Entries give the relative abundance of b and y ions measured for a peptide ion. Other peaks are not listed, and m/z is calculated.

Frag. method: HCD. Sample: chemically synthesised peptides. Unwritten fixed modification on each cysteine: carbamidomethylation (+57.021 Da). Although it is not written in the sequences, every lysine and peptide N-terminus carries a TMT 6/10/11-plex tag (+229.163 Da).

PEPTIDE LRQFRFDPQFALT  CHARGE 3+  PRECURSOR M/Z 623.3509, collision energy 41
120.066 8 y1
233.150 4 y2
250.181 1 b2^2
343.254 2 b1
465.795 5 b5^2
499.355 1 b2
539.330 4 b6^2
596.843 100 b7^2
645.369 5 b8^2
709.399 21 b9^2
782.933 7 b10^2
818.451 3 b11^2

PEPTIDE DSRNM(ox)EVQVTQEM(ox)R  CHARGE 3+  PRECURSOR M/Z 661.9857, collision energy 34
175.119 43 y1
294.669 29 b3^2
322.154 86 y2
345.197 100 b1
351.690 14 b4^2
489.729 43 b6^2
539.263 29 b7^2
603.293 43 b8^2
652.827 29 b9^2
680.303 14 y5
703.351 14 b10^2
767.380 14 b11^2
820.380 14 y13^2
831.901 71 b12^2

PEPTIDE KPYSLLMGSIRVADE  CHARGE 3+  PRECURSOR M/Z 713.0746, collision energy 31
294.218 50 b1^2
467.792 25 b4^2
524.334 75 b5^2
580.876 100 b6^2
646.396 50 b7^2
718.423 25 b9^2
846.432 50 y8
977.472 25 y9

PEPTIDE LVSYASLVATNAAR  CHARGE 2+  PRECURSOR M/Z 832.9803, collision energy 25
175.119 36 y1
246.156 4 y2
317.193 4 y3
343.254 100 b1
442.323 79 b2
529.355 28 b3
532.284 6 y5
603.321 19 y6
692.418 18 b4
702.389 17 y7
763.455 20 b5
815.473 10 y8
850.487 12 b6
902.505 16 y9
963.571 7 b7
973.543 11 y10
1062.640 5 b8
1136.606 10 y11
1223.638 11 y12
1322.706 8 y13

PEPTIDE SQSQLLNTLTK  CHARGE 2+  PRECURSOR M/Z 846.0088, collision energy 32
317.202 35 b1
376.276 100 y1
445.261 45 b2
477.323 72 y2
532.293 32 b3
590.407 34 y3
660.351 77 b4
691.455 42 y4
773.435 84 b5
805.498 72 y5
886.520 67 b6
918.582 67 y6
1000.562 36 b7
1031.666 32 y7
1101.610 32 b8
1159.725 17 y8
1214.694 21 b9
1246.757 29 y9
1315.742 30 b10
1374.815 10 y10

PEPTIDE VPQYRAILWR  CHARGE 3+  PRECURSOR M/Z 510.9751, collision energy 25
175.119 62 y1
329.239 41 b1
329.705 2 y5^2
361.198 11 y2
437.261 34 b5^2
472.779 6 b6^2
474.282 22 y3
489.288 6 y7^2
529.321 20 b7^2
554.350 30 b3
585.863 79 b8^2
587.366 18 y4
601.843 56 y9^2
658.404 37 y5
678.903 100 b9^2
717.413 8 b4
1170.720 4 b8

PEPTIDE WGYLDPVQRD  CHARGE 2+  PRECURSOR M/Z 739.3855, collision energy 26
416.250 5 b1
473.271 2 b2
614.326 100 y5
636.334 3 b3
672.867 7 b9^2
729.353 1 y6
749.418 3 b4
842.437 1 y7
864.445 83 b5
1060.567 3 b7
1062.521 4 y9

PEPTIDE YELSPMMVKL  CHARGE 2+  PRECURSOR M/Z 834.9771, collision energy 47
393.234 45 b1
489.360 27 y2
522.276 100 b2
588.428 10 y3
635.360 31 b3
719.469 5 y4
722.392 30 b4
819.445 3 b5
850.509 2 y5
947.562 7 y6
950.485 12 b6
1034.594 2 y7
1081.526 4 b7

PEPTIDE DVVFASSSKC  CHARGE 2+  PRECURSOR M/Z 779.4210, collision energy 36
179.048 1 y1
345.197 100 b1
444.266 87 b2
536.306 14 y2
543.334 71 b3
623.338 14 y3
690.402 55 b4
710.370 20 y4
761.440 28 b5
797.402 32 y5
848.472 10 b6
868.440 33 y6
935.504 7 b7
1015.508 37 y7
1022.536 4 b8
1114.576 18 y8
1213.645 8 y9